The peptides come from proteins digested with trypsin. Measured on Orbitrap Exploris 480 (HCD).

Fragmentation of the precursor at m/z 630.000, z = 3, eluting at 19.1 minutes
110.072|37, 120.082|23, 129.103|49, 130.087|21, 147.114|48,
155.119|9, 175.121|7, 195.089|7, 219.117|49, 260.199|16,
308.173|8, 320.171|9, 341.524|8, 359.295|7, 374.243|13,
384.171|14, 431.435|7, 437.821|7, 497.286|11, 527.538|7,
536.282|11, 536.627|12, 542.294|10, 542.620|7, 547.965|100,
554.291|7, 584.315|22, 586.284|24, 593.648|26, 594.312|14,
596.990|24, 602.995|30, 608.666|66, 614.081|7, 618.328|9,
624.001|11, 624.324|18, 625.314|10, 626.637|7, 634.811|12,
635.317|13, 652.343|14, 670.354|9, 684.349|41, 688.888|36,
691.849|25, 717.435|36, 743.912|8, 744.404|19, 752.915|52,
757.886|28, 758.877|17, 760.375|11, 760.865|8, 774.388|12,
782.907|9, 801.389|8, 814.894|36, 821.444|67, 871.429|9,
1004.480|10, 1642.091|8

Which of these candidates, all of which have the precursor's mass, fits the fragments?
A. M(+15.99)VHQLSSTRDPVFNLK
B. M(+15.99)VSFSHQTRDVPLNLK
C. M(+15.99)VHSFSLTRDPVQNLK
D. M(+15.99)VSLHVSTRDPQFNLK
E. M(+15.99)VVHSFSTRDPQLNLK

A, that is, M(+15.99)VHQLSSTRDPVFNLK.

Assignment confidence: 99%
Peak assignments:
110.072  imm H
120.082  imm F
129.103  y1-H2O
130.087  y1-NH3
147.114  y1
219.117  a2
260.199  y2
374.243  y3
384.171  b3
547.965  y14 3+
586.284  b10 2+
608.666  parent-CH4SO 3+
624.001  parent-H2O 3+
624.324  parent-NH3 3+
625.314  b5
634.811  b11 2+
635.317  b11 2+ isotope
684.349  b12 2+
688.888  y12 2+
717.435  y6
743.912  y13-H2O 2+
744.404  y13-NH3 2+
752.915  y13 2+
757.886  b13 2+
814.894  b14 2+
821.444  y14 2+